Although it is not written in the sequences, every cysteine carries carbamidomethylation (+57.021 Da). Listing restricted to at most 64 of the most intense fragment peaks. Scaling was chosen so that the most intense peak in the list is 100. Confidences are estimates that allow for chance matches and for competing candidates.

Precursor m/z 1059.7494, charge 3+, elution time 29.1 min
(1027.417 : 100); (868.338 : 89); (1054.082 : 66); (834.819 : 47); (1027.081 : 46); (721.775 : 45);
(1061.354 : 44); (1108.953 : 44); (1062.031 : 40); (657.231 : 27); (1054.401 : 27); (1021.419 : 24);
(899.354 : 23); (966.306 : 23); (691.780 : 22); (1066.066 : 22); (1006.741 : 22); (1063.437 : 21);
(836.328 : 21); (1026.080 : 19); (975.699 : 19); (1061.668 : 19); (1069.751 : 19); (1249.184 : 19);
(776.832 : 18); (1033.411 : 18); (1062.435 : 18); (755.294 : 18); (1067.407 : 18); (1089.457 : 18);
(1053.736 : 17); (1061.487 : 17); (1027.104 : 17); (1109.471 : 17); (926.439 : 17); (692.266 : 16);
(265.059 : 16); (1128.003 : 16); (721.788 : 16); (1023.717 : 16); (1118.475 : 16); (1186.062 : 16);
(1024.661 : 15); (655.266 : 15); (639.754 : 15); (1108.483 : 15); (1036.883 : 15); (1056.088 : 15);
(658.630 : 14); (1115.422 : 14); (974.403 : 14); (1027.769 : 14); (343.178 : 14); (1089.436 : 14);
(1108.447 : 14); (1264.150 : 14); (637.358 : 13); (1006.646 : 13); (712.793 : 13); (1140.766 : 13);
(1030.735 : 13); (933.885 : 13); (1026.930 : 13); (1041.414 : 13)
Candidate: CPAPGDTQHSEEAEPEPSQEAES[Phospho]GSWER, long shot, 35%; CPAPGDTQHSEEAEPEPSQEAESGS[Phospho]WER, long shot, 25%; other, toss-up, 40%
Same sequence; the site is what is uncertain.
Measured neutral mass: 3176.226 Da
Peak annotations under the best match:
655.266 b12++
721.788 y12++
755.294 b14++
834.819 y14++
868.338 b16++
899.354 y15++
1027.081 prec-H3PO4+++
1027.417 prec-H3PO4+++ iso1
1033.411 b10-H2O
1053.736 prec-H2O+++
1054.082 prec-NH3+++

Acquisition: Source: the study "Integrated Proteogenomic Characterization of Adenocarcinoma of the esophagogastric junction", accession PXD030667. The sample was prepared from Homo sapiens. Digestion of the proteins employed trypsin. Instrument used: autoflex.